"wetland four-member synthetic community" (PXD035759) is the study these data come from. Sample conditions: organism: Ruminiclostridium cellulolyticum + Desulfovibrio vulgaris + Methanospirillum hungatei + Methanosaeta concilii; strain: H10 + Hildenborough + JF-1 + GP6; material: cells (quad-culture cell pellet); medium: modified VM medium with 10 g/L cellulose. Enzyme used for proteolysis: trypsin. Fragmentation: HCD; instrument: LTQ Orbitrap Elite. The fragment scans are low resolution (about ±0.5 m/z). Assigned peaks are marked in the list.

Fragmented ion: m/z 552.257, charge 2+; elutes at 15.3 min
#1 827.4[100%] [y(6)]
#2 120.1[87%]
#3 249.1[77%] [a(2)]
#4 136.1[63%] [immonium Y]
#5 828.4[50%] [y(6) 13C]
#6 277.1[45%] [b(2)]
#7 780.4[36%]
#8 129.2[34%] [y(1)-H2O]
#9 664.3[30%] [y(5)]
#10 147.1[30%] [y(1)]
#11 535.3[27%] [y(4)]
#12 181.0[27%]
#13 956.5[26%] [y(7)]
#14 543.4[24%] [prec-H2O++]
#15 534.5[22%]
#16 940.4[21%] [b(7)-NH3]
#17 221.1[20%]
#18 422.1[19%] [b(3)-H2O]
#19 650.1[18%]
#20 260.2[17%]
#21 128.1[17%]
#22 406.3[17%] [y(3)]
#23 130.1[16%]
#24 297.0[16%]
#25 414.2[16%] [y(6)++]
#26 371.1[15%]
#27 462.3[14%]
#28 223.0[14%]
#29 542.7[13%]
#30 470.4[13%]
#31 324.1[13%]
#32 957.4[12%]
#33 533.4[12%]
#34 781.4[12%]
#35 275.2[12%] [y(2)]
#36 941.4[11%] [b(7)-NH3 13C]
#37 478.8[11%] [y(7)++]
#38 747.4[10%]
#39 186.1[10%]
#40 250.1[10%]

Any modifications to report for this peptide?
No modification to report.

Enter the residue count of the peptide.
Residues: 8.

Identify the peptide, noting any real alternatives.
FEYEEMKK
Certainty: very strong, 99%

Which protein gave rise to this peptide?
DivIVA family protein (Ccel_0600, B8I757, Ruminiclostridium cellulolyticum), residues 116 to 123.

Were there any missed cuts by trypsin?
The missed-cleavage count is 1, with no cut after K7.

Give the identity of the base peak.
The peak at m/z 827.4 belongs to y(6), i.e. the last 6 residues (YEEMKK), charge 1+.